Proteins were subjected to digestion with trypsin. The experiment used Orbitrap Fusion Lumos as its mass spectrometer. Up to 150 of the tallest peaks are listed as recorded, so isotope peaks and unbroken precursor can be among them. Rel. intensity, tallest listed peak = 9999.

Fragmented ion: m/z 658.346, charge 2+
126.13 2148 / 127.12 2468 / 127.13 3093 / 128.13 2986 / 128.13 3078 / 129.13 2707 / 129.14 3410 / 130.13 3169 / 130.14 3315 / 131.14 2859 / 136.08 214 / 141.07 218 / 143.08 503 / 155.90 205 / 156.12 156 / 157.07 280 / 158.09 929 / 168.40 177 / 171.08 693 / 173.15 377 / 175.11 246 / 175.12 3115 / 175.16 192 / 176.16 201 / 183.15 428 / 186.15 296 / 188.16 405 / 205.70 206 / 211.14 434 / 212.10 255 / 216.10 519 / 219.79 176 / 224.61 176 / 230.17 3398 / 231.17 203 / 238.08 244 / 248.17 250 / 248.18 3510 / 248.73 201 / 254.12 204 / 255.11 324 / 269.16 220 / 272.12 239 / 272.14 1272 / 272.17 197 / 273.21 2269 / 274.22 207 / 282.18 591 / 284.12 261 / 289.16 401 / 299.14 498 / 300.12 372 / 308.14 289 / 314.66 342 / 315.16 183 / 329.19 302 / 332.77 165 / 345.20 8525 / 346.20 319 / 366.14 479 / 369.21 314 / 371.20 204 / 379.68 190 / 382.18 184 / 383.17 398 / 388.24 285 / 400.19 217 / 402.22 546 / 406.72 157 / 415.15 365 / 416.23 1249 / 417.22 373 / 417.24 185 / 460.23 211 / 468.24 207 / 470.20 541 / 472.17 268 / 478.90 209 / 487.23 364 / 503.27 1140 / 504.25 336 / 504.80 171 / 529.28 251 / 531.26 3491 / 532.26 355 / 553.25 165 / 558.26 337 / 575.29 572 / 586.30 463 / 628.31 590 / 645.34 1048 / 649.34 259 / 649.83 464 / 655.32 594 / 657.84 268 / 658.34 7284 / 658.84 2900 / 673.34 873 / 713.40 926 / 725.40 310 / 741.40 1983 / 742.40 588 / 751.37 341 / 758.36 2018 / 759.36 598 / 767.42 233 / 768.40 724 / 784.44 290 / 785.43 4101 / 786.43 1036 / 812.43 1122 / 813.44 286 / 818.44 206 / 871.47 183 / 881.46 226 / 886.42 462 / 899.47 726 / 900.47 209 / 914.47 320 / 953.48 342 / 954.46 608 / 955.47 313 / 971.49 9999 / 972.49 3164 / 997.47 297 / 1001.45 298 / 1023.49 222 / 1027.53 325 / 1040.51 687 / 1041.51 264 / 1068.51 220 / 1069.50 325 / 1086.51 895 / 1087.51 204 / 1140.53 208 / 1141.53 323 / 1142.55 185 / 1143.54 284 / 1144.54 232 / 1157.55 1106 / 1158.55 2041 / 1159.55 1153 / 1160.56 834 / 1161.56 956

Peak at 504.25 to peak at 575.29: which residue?
Peak-to-peak difference 71.04; matches alanine (A), residue mass 71.04.

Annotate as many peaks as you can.
126.13 reporter
127.12 reporter
127.13 reporter
128.13 reporter
128.13 reporter
129.13 reporter
129.14 reporter
130.13 reporter
130.14 reporter
131.14 reporter
158.09 y1-17
175.12 y1
183.15 internal-PL-28
211.14 internal-PL
216.10 internal-SQ
230.17 cleaved tag
231.17 cleaved tag+i
272.14 y2-17
282.18 internal-PLA
284.12 internal-GEP
289.16 y2
345.20 b1
346.20 b1+i
369.21 internal-PLAS
400.19 y3-17
402.22 b2
417.22 y3
487.23 y4-17
503.27 a3
504.25 y4
531.26 b3
532.26 b3+i
558.26 y5-17
575.29 y5
628.31 b4
649.34 parent-18^2
649.83 parent-17^2
658.34 parent^2
658.84 parent^2+i
713.40 a5
741.40 b5
742.40 b5+i
767.42 y7-18
768.40 y7-17
784.44 a6
785.43 y7
786.43 y7+i
812.43 b6
813.44 b6+i
871.47 a7
881.46 b7-18
899.47 b7
900.47 b7+i
914.47 y8
953.48 y9-18
954.46 y9-17
955.47 y9-17+i
971.49 y9
972.49 y9+i
1027.53 b8

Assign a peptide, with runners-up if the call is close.
(+229.16)-N(+0.98)GEPLASQNR
Est. probability: 99%